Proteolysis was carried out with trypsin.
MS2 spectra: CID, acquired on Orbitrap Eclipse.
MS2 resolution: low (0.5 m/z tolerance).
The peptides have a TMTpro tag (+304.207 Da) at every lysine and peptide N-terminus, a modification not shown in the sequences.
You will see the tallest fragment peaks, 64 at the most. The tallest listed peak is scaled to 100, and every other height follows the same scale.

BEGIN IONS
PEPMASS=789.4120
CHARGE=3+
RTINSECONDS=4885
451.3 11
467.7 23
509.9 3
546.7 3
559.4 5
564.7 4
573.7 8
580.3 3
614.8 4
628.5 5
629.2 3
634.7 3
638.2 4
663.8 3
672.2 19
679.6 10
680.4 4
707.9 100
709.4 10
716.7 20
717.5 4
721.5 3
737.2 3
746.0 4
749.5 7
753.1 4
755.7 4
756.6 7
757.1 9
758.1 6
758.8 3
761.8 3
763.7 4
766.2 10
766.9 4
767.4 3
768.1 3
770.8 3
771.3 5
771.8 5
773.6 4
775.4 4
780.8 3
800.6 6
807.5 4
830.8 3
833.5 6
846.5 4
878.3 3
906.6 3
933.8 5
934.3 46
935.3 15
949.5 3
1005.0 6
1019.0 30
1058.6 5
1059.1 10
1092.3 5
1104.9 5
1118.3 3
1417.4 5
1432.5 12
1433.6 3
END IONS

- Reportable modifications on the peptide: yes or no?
  Negative.

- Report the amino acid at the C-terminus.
  Lysine, written K.

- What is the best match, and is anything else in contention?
  EVAPEEVSESAPAGEEK (0.99)

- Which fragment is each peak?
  {"451.3": "y1", "467.7": "y6²⁺", "546.7": "y8²⁺", "580.3": "y2", "672.2": "b10-H2O²⁺", "707.9": "b11-H2O²⁺", "709.4": "y3", "716.7": "b11²⁺", "766.2": "y4", "833.5": "y13²⁺", "934.3": "y6", "935.3": "y6 13C", "1058.6": "b7", "1432.5": "b11", "1433.6": "b11 13C"}

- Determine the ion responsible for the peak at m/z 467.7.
  m/z 467.7 corresponds to y6²⁺, i.e. the last 6 residues (PAGEEK), charge 2+.

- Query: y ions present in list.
  y1, y2, y3, y4, y6, y8 and y13.

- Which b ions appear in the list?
  b7 and b11.